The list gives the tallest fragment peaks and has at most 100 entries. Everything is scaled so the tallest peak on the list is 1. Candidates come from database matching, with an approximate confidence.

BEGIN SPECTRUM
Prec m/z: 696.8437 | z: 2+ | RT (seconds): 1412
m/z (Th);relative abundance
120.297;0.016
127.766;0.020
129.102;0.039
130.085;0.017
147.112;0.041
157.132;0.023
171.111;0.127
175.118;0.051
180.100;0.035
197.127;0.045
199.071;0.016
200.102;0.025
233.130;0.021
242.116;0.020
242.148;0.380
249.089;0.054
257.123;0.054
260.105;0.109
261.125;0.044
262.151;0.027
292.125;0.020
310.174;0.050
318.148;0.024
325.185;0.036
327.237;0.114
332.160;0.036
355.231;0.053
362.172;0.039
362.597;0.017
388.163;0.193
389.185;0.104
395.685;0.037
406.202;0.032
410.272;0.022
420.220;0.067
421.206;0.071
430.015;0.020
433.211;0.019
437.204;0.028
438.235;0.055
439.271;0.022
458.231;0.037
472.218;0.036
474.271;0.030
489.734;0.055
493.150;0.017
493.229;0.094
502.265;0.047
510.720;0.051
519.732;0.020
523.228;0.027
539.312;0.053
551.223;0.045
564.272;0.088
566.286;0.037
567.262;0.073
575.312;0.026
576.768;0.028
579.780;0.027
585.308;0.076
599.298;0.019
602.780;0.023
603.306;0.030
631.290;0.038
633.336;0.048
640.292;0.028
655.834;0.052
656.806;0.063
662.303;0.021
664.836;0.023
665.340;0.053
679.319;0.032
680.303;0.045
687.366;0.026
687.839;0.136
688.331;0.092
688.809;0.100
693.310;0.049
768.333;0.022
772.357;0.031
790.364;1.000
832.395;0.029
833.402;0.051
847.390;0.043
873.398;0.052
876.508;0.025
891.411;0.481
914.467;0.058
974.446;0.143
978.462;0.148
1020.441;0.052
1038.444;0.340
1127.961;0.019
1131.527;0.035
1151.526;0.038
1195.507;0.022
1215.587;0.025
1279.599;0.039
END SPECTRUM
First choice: IGALM[+15.9949]TPEASGSSR
Certainty: 99%
Lower-ranked matches: -
Bond coverage: 12 of 13 | Source protein: Dynein axonemal light chain 1 (ccep-97, O16366) | Protein positions: 370-383 | Precursor neutral mass: 1391.673 Da
Labelled peaks:
y8+	790.364
y9+	891.411
b3+	242.148
y10+	1038.444
y10-CH4SO+	974.446
precursor-H2O++	687.839
b2+	171.111
a4+	327.237
GALM[+15.9949] internal	389.185
y5+	493.229
precursor-NH3++	688.331
y6+	564.272
b6-H2O+	585.308
y11-H2O++	567.262
M[+15.9949]T internal	249.089
b4+	355.231
b6-CH4SO+	539.312
y9-H2O+	873.398
y10-H2O+	1020.441
y1+	175.118
y10-H2O++	510.720
y7+	693.310
b5+	502.265
LM[+15.9949] internal	261.125
LM[+15.9949]T internal	362.172
y13+	1279.599
y13-H2O++	631.290
y11+	1151.526
y8++	395.685
ALM[+15.9949] internal	332.160
b12+	1131.527
y4+	406.202
y8-H2O+	772.357
a5+	474.271
b6+	603.306
y9-H2O++	437.204
y13++	640.292
y2+	262.151
y13-CH4SO+	1215.587
precursor-CH4SO++	664.836
y12-H2O++	602.780
LM[+15.9949]-CO internal	233.130
y10++	519.732
ALM[+15.9949]T internal	433.211

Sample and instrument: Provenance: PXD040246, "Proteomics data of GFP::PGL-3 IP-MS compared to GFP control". The sample analysed here came from Caenorhabditis elegans. Sample details: material: embryos; treatment: heat stress (26 °C); extract: GFP-Trap immunoprecipitation. Protease used: trypsin. The spectra come from Orbitrap Exploris 480, and fragmentation was by HCD.